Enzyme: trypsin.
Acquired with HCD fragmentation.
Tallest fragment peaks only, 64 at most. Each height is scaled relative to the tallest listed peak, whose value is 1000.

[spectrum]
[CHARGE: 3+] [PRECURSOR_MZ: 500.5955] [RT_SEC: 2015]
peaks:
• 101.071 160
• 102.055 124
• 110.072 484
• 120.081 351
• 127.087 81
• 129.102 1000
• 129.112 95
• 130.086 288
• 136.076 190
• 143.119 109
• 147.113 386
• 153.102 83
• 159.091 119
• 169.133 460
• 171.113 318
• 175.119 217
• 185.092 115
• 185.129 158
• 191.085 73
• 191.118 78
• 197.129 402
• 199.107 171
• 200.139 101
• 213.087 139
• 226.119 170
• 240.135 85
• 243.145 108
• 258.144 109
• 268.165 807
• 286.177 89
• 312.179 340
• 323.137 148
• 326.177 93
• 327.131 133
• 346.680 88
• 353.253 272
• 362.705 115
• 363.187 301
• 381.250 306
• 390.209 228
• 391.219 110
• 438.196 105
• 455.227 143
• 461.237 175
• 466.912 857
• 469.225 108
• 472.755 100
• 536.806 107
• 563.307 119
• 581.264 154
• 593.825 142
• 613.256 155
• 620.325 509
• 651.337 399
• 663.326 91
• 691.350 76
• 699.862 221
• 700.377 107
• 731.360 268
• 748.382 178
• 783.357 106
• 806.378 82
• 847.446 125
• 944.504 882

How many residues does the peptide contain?
Peptide length = 14 residues.

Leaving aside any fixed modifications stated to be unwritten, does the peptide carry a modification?
None to report.

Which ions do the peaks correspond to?
147.11 -> y1, 363.19 -> y3, 563.31 -> y5, 620.33 -> y6, 748.38 -> y7, 847.45 -> y8, 944.50 -> y9, 472.76 -> y9^2, 536.81 -> y10^2, 593.83 -> y11^2, 651.34 -> y12^2, 699.86 -> y13^2, 466.91 -> y13^3, 199.11 -> b2, 129.10 -> y1-H2O, 130.09 -> y1-NH3, 258.14 -> y2-H2O, 731.36 -> y7-NH3, 691.35 -> y13-NH3^2, 171.11 -> a2, 327.13 -> internal PDN, 455.23 -> internal PDNK, 101.07 -> immonium Q, 102.06 -> immonium E

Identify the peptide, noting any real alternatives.
TPDNKPVQGSISEK
Probability correct: 0.99